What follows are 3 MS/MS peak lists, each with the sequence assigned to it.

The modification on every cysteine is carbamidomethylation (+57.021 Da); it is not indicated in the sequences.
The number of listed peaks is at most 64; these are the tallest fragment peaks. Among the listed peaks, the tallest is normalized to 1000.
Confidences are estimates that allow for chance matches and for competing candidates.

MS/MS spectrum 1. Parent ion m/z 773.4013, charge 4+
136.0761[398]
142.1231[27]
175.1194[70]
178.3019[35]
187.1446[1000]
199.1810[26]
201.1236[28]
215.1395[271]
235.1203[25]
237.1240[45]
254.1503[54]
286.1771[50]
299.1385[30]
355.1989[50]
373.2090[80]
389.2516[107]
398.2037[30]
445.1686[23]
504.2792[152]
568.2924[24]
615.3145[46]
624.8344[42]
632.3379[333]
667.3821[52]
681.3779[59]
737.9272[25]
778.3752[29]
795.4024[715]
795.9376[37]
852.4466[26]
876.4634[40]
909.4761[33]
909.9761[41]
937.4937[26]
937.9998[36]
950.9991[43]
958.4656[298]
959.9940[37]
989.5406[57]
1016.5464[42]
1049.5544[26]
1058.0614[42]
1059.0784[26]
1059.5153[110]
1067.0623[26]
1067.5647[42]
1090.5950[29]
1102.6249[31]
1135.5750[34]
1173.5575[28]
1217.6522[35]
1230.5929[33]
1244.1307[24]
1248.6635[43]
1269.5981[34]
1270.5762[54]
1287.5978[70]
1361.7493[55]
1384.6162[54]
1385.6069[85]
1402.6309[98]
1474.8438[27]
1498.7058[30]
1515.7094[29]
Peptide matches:
1. TIASLTPHLDKGDILIDGGNTYYQDTIR | high, 99%
Modifications: none
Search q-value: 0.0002
Residues the ladder does not order: T1-I2, L5-H8, L9-L15, T26-I27
Peak labels:
imm(Y) 136.0761
y1 175.1194
a2 187.1446
int SL 201.1236
b2 215.1395
int PH 235.1203
b3 286.1771
b4-H2O 355.1989
b4 373.2090
y3 389.2516
y6++ 398.2037
y4 504.2792
y5-NH3 615.3145
y5 632.3379
y6-NH3 778.3752
y6 795.4024
b19-NH3++ 950.9991
y7 958.4656
b20++ 1016.5464
b21-H2O++ 1058.0614
y8 1059.5153
b21++ 1067.0623
b21++ isotope 1067.5647
y20++ 1135.5750
y9 1173.5575
b12-NH3 1217.6522
y11-H2O 1269.5981
y11-NH3 1270.5762
y11 1287.5978
y12-H2O 1384.6162
y12-NH3 1385.6069
y12 1402.6309
y13 1515.7094

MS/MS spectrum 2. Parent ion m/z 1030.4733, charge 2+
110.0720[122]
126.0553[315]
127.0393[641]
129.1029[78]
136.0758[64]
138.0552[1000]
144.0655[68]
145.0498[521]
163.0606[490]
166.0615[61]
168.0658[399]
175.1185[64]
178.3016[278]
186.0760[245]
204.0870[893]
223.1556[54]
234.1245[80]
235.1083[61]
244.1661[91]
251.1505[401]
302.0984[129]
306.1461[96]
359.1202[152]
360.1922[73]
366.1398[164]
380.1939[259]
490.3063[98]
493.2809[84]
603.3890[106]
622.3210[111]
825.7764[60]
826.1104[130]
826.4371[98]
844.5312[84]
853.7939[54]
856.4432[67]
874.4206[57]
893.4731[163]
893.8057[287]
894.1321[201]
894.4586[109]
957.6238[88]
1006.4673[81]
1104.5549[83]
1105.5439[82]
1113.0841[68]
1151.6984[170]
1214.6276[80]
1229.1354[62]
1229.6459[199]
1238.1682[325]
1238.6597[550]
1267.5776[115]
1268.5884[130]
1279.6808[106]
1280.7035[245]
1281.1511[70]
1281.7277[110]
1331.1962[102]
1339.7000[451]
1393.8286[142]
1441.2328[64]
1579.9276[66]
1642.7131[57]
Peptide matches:
1. YAALCDVYVMDAFGTAHR | fairly high, 90%
Modifications: only the fixed ones
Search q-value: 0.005
Residues the ladder does not order: Y1-A2, L4-V7, Y8-M10, D11-H17
Peak labels:
imm(H) 110.0720
imm(Y) 136.0758
y1 175.1185
b2 235.1083
b3 306.1461
y8 874.4206
y11 1267.5776
y11 isotope 1268.5884

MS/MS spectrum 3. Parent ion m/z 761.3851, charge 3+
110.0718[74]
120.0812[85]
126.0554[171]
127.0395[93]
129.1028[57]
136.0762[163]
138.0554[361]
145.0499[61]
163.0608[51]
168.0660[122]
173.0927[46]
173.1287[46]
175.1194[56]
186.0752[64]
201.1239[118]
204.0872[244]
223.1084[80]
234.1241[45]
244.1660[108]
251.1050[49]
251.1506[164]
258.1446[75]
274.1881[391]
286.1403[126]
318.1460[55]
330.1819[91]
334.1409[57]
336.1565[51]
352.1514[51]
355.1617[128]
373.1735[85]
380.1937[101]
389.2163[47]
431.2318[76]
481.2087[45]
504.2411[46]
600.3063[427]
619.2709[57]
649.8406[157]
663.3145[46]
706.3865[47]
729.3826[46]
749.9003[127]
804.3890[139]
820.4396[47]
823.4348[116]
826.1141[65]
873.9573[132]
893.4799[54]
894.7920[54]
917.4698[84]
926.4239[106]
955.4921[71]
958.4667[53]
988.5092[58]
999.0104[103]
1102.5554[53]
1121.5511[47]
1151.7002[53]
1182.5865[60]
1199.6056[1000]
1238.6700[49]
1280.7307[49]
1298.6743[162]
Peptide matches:
1. DGISYTFSIVPNALGKDDDVR | high, 99%
Modifications: none
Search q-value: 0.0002
Residues the ladder does not order: D1-I3, G15-K16
Peak labels:
imm(F) 120.0812
imm(Y) 136.0762
int IS-CO 173.1287
y1 175.1194
int IS 201.1239
int SY-CO 223.1084
int SY 251.1050
a3 258.1446
y2 274.1881
b3 286.1403
int TFS-H2O 318.1460
int SYT-H2O 334.1409
int TFS 336.1565
int SYT 352.1514
b4-H2O 355.1617
b4 373.1735
y3 389.2163
y4 504.2411
y11++ 600.3063
y5 619.2709
y12++ 649.8406
y13++ 706.3865
y14++ 749.9003
y7 804.3890
y15++ 823.4348
y16++ 873.9573
y8 917.4698
y17++ 955.4921
y9 988.5092
y18++ 999.0104
y10 1102.5554
y11-NH3 1182.5865
y11 1199.6056
y12 1298.6743

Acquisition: The proteins were cleaved with trypsin. Instrument: Orbitrap Fusion Lumos, HCD.